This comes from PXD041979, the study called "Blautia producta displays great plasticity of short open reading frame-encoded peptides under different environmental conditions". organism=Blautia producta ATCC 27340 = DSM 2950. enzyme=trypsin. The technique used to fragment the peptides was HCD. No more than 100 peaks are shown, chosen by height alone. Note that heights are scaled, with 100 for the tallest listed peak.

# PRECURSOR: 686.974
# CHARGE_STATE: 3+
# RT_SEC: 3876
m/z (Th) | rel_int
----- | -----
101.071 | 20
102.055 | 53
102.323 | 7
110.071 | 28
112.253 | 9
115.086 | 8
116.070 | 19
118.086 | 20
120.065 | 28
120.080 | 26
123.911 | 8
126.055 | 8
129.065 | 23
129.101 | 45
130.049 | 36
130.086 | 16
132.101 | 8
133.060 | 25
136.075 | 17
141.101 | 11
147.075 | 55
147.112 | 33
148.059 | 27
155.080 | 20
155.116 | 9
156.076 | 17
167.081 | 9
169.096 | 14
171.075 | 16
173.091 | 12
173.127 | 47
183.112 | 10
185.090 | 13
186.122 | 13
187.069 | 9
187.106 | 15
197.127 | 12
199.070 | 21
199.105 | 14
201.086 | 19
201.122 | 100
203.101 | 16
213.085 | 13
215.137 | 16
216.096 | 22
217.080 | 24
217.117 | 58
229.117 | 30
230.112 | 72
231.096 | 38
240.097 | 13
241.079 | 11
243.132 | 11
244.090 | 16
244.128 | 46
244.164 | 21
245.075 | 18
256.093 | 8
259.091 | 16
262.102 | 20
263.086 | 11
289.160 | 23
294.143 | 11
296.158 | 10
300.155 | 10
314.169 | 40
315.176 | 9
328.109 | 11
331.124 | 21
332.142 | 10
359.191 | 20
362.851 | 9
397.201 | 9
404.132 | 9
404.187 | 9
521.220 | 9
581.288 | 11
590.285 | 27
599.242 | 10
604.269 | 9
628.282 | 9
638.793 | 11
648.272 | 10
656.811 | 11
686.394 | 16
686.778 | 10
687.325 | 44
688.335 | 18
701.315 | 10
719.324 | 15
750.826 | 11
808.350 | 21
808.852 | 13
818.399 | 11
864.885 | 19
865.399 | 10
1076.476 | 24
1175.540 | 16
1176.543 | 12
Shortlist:
1. TNDIDGMHVEEVESVDNR, probability 0.99
Chemical formula: C82H131N25O35S | Matched intensity: 19% | Source protein: ABC transporter substrate-binding protein (GXM18_23320, A0ABX6JDH6) | Location: 270-287 | Measured neutral mass: 2057.900 Da | Cleavage: one end was not made by the enzyme
Fragment ions: immonium E = 102.06 | immonium H = 110.07 | y5 = 590.29 | y9 = 1076.48 | y2 = 289.16 | b2 = 216.10 | y14++ = 808.35 | b3 = 331.12 | b2-NH3 = 199.07 | y15++ = 864.89 | y10 = 1175.54 | y6 = 719.32 | y14++ 13C = 808.85 | y10 13C = 1176.54 | y11++ = 656.81 | y7 = 818.40 | y4-H2O++ = 243.13 | y13++ = 750.83 | y6-H2O = 701.32 | y3 = 404.19